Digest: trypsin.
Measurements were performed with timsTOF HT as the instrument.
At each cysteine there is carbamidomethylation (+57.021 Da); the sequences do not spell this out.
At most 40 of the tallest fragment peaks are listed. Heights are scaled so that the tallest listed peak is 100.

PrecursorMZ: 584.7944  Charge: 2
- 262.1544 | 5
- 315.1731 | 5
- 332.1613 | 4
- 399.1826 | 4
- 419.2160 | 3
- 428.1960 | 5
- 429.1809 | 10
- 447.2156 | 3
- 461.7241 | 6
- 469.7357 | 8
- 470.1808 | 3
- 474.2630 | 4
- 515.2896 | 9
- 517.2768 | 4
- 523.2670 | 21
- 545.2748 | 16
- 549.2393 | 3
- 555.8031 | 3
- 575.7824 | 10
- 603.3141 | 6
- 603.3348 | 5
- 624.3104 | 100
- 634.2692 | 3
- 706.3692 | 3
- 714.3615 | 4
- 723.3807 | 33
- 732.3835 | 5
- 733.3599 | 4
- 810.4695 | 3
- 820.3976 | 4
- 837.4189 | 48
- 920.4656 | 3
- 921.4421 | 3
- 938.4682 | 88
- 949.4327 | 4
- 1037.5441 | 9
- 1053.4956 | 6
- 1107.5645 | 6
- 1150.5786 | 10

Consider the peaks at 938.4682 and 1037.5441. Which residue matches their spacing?
Gap 99.0759: valine (V), residue mass 99.0684.

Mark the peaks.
[(262.1544, "y2"), (332.1613, "b3"), (419.2160, "y7++"), (428.1960, "b4-H2O"), (429.1809, "b4-NH3"), (469.7357, "y8++"), (517.2768, "a5"), (523.2670, "y4"), (545.2748, "b5"), (575.7824, "precursor-H2O++"), (624.3104, "y5"), (723.3807, "y6"), (820.3976, "y7-NH3"), (837.4189, "y7"), (920.4656, "y8-H2O"), (921.4421, "y8-NH3"), (938.4682, "y8"), (1037.5441, "y9")]

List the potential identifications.
MVTNVTNFSR - 0.99

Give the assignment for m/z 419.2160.
The ion y7++ accounts for m/z 419.2160: the last 7 residues (NVTNFSR), charge 2+.

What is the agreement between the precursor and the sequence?
Calc. m/z 584.7926, error +3.1 ppm.

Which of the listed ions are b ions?
b3 and b5.

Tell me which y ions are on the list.
y2, y4, y5, y6, y7, y8 and y9.